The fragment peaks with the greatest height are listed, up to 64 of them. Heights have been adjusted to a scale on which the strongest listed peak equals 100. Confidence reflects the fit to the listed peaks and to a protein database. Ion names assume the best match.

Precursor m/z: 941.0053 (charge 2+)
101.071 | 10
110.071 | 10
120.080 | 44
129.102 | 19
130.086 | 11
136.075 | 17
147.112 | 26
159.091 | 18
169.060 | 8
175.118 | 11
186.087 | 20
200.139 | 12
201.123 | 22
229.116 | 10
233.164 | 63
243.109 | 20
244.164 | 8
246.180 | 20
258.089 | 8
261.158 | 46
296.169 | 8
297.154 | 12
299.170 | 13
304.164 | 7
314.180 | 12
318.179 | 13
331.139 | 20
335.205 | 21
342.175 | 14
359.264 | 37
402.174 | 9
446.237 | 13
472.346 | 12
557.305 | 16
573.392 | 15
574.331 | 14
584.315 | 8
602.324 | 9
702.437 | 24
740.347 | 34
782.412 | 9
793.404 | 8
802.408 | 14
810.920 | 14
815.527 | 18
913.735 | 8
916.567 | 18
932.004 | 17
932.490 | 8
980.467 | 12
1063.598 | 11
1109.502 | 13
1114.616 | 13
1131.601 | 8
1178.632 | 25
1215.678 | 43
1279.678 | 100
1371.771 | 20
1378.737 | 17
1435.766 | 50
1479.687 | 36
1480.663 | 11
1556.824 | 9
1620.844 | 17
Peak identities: y1 +K at 147.112; y2 +V at 246.180; y3 +L at 359.264; y4 +I at 472.346; y5 +T at 573.392; y6 +E at 702.437; y7 +I at 815.527; y8 +T at 916.567; y9 +M[Oxidation] at 1063.598; y10 +D at 1178.632; y11 +T at 1279.678; y12 +V at 1378.737; y13 +G at 1435.766; y14++ +Q at 782.412; y15 +G at 1620.844; y15++ at 810.920; b2 +FL at 261.158; b3 +G at 318.179; b4 +Q at 446.237; b6 +GV at 602.324; y1-H2O at 129.102; y1-NH3 at 130.086; y11-CH4SO at 1215.678; y13-CH4SO at 1371.771; y15-NH3++ at 802.408; b6-H2O at 584.315; a2 at 233.164; a6 at 574.331; prec-H2O++ at 932.004; prec-NH3++ at 932.490; GQ internal at 186.087; VT internal at 201.123; GQG internal at 243.109; LGQ internal at 299.170; GQGV internal at 342.175; imm. Q at 101.071; imm. F at 120.080
ID: FLGQGVTDM[Oxidation]TIETILVK (0.99)
PTMs: oxidation on M9
Chemical formula: C84H141N19O27S
Calculated mass: 1879.9965 Da
Error: -0.2 ppm
Explained intensity: 70%
Cleavages seen: 15 of 16
Measured neutral mass: 1879.996 Da
Residues whose order the peaks leave open: F1-L2

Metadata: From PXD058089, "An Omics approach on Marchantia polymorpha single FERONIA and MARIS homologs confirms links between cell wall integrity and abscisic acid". The sample analysed here came from Marchantia polymorpha. Sample conditions: run type: fraction series; material: thallus with rhizoids; pooled conditions: Tak-1, Tak-2, Mpfer-1, Mpmri-1; extract: strong cation exchange fractionation; fraction: SCX fraction 8. The digestion used trypsin. MS/MS on Q Exactive Plus, fragmentation by HCD.